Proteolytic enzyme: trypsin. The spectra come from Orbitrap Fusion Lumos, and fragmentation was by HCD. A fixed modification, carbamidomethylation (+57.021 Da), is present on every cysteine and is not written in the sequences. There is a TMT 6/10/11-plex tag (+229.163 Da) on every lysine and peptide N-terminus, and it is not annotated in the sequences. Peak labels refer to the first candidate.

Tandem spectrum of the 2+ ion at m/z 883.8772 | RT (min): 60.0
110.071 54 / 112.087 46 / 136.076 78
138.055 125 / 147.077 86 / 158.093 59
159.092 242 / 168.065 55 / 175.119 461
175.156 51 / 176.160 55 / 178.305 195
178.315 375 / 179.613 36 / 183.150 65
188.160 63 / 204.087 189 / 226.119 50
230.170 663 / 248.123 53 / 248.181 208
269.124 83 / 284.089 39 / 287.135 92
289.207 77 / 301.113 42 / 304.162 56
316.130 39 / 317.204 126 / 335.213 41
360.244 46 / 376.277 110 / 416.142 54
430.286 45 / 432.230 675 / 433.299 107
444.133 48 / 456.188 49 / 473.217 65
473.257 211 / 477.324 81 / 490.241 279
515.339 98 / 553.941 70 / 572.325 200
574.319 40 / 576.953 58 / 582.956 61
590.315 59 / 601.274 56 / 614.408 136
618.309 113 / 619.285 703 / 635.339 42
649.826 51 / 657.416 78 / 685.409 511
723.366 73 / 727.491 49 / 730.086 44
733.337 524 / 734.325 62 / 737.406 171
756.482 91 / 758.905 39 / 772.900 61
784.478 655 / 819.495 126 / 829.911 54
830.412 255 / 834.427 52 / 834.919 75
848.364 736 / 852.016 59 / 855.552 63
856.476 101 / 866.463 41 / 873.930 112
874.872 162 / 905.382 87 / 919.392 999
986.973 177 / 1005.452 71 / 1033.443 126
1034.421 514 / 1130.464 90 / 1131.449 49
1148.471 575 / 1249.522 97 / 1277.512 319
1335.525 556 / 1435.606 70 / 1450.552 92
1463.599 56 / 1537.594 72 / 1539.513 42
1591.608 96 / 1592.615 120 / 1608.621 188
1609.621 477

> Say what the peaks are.
- immonium R-NH3, 112.087
- y1-NH3, 158.093
- immonium W, 159.092
- y1, 175.119
- cleaved tag, 230.170
- y2-NH3, 287.135
- a1, 289.207
- internal-DGQ, 301.113
- y2, 304.162
- internal-EW, 316.130
- b1, 317.204
- internal-DDGQ, 416.142
- b2, 432.230
- y3-NH3, 473.217
- y3, 490.241
- a3, 590.315
- y4-H2O, 601.274
- b3, 618.309
- y4, 619.285
- b4, 733.337
- b5, 848.364
- parent-H2O++, 874.872
- b6, 905.382
- y7, 919.392
- a7, 1005.452
- b7, 1033.443
- y8, 1034.421
- b8-H2O, 1130.464
- b8-NH3, 1131.449
- b8, 1148.471
- a9, 1249.522
- b9, 1277.512
- y10, 1335.525
- a10, 1435.606
- y11, 1450.552
- b10, 1463.599

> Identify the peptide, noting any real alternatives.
{"SDWDDGQDEWER": 0.99}

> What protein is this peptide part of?
Pre-mRNA-splicing factor ATP-dependent RNA helicase DEAH7 (CUV, F4K2E9), residues 202 to 213; number of other genes with the same peptide: 3.

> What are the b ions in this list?
b1, b2, b3, b4, b5, b6, b7, b8, b9 and b10.

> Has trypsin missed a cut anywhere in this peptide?
Missed cleavages: none.

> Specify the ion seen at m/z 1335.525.
Peak m/z 1335.525 -> y10: the last 10 residues (WDDGQDEWER), charge 1+.